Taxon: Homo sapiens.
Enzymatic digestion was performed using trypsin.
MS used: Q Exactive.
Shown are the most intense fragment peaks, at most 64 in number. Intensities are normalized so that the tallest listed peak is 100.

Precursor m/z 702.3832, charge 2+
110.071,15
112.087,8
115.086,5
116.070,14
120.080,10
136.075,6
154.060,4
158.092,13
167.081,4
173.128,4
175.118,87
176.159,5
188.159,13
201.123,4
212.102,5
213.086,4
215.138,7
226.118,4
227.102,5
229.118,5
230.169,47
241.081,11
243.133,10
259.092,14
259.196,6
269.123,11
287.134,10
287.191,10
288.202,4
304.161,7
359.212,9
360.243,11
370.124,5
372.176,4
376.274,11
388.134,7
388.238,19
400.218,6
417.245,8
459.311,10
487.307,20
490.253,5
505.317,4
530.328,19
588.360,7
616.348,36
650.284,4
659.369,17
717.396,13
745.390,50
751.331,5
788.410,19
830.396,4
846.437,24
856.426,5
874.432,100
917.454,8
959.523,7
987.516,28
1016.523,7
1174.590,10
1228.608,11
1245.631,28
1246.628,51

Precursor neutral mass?
(m/z − 1.00728) × 2 = 1402.752 Da.

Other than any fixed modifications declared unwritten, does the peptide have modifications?
Yes. To report: a TMT 6/10/11-plex tag on the N-terminus.

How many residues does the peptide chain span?
Residue count: 10.

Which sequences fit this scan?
{"[+229.1629]-GTVEEEIIER": 0.99}

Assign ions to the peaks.
874.432 → b6
175.118 → y1
745.390 → b5
230.169 → tag ion
616.348 → b4
987.516 → b7
846.437 → a6
487.307 → b3
788.410 → y6
530.328 → y4
388.238 → b2
659.369 → y5
259.092 → internal EE
717.396 → a5
158.092 → y1-NH3
241.081 → internal EE-H2O
360.243 → a2
243.133 → internal EI
459.311 → a3
287.134 → y2-NH3
287.191 → b1
112.087 → imm R-NH3
417.245 → y3
917.454 → y7
388.134 → internal EEE
959.523 → a7
304.161 → y2
215.138 → internal EI-CO
1016.523 → y8
400.218 → y3-NH3
259.196 → a1
229.118 → internal VE
370.124 → internal EEE-H2O
856.426 → b6-H2O
372.176 → internal EEI
173.128 → internal TV-CO
201.123 → internal TV

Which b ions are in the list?
b1, b2, b3, b4, b5, b6 and b7.

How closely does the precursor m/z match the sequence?
By calculation the m/z is 702.3826, which means an error of +0.8 ppm.